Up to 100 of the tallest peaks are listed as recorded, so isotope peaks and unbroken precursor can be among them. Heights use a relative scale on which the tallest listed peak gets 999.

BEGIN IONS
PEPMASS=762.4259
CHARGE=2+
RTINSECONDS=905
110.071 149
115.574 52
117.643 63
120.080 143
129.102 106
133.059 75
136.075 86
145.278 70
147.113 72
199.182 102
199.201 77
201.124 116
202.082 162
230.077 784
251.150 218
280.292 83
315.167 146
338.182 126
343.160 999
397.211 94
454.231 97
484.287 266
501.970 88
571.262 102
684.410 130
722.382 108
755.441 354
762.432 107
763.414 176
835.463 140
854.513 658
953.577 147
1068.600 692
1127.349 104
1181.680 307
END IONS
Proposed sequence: NDLLDVVASIHLSK (prob. 99%)
Elemental formula: C67H114N18O22; Monoisotopic mass: 1522.8355 Da; Error: +1.1 ppm; Bond coverage: 9 of 13; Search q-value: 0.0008; Residues whose order the peaks leave open: N1-D2, S9-I10, H11-S13
Assignments: 110.07 (immonium H) | 129.10 (y1-H2O) | 147.11 (y1) | 201.12 (internal-SI) | 202.08 (a2) | 230.08 (b2) | 251.15 (internal-IH) | 315.17 (a3) | 338.18 (internal-SIH) | 343.16 (b3) | 484.29 (y4) | 684.41 (y6) | 755.44 (y7) | 854.51 (y8) | 953.58 (y9) | 1068.60 (y10) | 1181.68 (y11)

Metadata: Proteins were cut into peptides with trypsin. Note that the instrument was Orbitrap Fusion Lumos.